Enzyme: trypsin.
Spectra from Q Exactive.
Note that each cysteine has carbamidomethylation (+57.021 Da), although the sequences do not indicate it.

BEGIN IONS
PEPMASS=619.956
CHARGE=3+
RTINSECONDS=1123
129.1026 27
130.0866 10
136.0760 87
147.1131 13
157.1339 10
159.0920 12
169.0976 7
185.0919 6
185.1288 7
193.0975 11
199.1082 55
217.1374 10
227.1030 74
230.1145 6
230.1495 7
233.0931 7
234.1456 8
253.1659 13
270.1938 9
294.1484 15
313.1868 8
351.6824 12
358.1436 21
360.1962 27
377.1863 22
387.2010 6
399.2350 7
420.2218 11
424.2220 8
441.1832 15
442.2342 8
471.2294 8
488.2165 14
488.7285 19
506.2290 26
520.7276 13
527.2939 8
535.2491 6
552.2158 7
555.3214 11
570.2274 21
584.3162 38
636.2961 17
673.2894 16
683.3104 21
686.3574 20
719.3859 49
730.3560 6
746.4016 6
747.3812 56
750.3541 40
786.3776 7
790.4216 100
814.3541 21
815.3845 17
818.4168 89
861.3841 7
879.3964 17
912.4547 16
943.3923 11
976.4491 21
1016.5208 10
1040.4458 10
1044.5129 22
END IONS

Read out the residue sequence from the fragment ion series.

The precursor sits at m/z 619.956 with charge 3+, so the neutral mass is 1856.846 Da.

Start at 19.018 (water plus a proton) and follow the y series from the C-terminus:
y1 147.1131: +128.0953 = K
y2 294.1484: +147.0353 = M(+15.99)
y3 441.1832: +147.0348 = M(+15.99)
y4 570.2274: +129.0442 = E
y5 683.3104: +113.0830 = L/I
y6 814.3541: +131.0437 = M
y7 943.3923: +129.0382 = E
y8 1040.4458: +97.0535 = P
Gap between the last y ion and the whole peptide (MH+): 817.41 = a gap, not read here

Starting from a proton (1.007), the b series reads from the N-terminus:
b2 270.1938: +269.1865 = a gap that could be L/I + R
b3 399.2350: +129.0412 = E
b4 527.2939: +128.0589 = Q
b5 584.3162: +57.0223 = G
b6 747.3812: +163.0650 = Y
b7 818.4168: +71.0356 = A
b9 1044.5129: +226.0961 = a gap that could be E + P

That gives {269.1865}EQGYAPEMLEM(ox)M(ox)K; these steps do not settle the rest. Each L may be isoleucine.

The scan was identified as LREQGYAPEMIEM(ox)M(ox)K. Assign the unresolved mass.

LR weighs 269.185, for the gap of 269.1865.
The peptide's calculated mass is 1856.847 Da.

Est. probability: 0.99
Interpreted peaks: {"129.1026": "y1-H2O", "130.0866": "y1-NH3", "136.0760": "imm(Y)", "147.1131": "y1", "230.1495": "y2-CH4SO", "253.1659": "b2-NH3", "270.1938": "b2", "294.1484": "y2", "358.1436": "internal PEM", "377.1863": "y3-CH4SO", "399.2350": "b3", "441.1832": "y3", "471.2294": "internal REQG", "488.7285": "y8-CH4SO 2+", "506.2290": "y4-CH4SO", "520.7276": "y8 2+", "527.2939": "b4", "552.2158": "y4-H2O", "570.2274": "y4", "584.3162": "b5", "683.3104": "y5", "719.3859": "a6", "730.3560": "b6-NH3", "747.3812": "b6", "750.3541": "y6-CH4SO", "790.4216": "a7", "814.3541": "y6", "818.4168": "b7", "879.3964": "y7-CH4SO", "943.3923": "y7", "976.4491": "y8-CH4SO", "1016.5208": "a9", "1040.4458": "y8", "1044.5129": "b9"}